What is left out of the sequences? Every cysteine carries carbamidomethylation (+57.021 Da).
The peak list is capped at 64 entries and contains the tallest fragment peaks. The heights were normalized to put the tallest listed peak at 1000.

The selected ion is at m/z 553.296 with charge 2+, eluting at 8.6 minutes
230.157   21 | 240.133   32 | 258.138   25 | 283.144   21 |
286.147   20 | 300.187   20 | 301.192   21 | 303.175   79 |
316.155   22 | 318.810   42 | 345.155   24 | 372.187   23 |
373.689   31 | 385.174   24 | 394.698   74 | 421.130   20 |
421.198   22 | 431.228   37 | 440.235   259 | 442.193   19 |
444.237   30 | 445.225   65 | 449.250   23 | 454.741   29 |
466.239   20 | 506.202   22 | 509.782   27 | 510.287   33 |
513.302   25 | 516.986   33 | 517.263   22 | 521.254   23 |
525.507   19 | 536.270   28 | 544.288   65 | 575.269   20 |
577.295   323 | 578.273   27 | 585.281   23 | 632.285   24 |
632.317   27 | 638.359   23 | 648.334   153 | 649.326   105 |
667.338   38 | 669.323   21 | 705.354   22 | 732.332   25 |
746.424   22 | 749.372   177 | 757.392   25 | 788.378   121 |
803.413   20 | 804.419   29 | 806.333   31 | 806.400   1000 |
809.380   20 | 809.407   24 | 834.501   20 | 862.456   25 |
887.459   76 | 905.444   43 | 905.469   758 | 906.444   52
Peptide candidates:
  SLVGTAHHQR (0.99)
PTMs: none; Calculated monoisotopic mass: 1104.5788 Da; Share of listed intensity explained: 72%; Bond coverage: 9 of 9; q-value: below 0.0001; Protein: DNA 3'-5' helicase (uvrD, A0A0H3C7U0); Stretches of unproven order: none
Labelled peaks:
286.147: y2-17
300.187: b3
303.175: y2
316.155: y5-17^2
394.698: y7-18^2
440.235: y3
444.237: y8-18^2
466.239: b9^2
509.782: y9^2
510.287: y9^2+i
544.288: prec-18^2
577.295: y4
648.334: y5
749.372: y6
788.378: y7-18
803.413: b8
806.400: y7
887.459: y8-18
905.469: y8

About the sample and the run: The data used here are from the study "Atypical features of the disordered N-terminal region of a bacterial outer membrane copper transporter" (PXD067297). Sampled organism(s): Caulobacter vibrioides NA1000. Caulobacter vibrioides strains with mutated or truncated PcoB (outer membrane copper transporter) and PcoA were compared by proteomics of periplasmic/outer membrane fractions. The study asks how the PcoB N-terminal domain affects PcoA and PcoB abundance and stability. Recorded for this sample: strain: NA1000; medium: PYE. Peptides were generated by digestion with trypsin. Which instrument? timsTOF Pro.